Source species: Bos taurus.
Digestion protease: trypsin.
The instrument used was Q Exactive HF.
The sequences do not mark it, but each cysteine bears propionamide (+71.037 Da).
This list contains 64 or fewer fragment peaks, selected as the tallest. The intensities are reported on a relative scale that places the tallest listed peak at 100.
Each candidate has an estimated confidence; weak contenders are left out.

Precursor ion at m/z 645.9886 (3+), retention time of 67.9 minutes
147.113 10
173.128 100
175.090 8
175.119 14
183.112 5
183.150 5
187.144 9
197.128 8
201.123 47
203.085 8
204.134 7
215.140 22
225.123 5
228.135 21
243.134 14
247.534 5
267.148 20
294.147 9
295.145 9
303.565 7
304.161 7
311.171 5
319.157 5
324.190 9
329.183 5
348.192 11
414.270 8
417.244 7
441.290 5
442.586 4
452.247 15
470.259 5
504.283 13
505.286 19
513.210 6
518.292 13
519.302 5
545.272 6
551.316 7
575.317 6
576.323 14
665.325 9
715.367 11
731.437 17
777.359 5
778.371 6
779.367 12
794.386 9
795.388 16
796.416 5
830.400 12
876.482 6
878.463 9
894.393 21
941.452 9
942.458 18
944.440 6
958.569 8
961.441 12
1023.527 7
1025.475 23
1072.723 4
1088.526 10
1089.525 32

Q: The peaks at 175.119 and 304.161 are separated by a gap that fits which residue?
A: gap=129.042; residue=glutamate (E); residue mass=129.043

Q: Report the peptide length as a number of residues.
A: It has 16 residues.

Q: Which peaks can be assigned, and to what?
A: 175.119 is y1 | 304.161 is y2 | 417.244 is y3 | 518.292 is y4 | 665.325 is y5 | 779.367 is y6 | 894.393 is y7 | 243.134 is b2 | 470.259 is b4 | 715.367 is y6-64 | 830.400 is y7-64 | 961.441 is y8-64 | 225.123 is b2-18 | 324.190 is b3-18 | 452.247 is b4-18 | 551.316 is b5-18 | 215.140 is a2 | 311.171 is int(VQT-18) | 329.183 is int(VQT)

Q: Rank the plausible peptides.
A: ELVQVQTLMDNM[Oxidation]TLER, probability 99%

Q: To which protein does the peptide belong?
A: Early endosome antigen 1 (EEA1, A0AAA9T7M1), residues 284 to 299.

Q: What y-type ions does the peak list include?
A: y1, y2, y3, y4, y5, y6 and y7.

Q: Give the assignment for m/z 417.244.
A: m/z 417.244, ion y3, the last 3 residues (LER), charge 1+.

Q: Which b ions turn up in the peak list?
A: b2 and b4.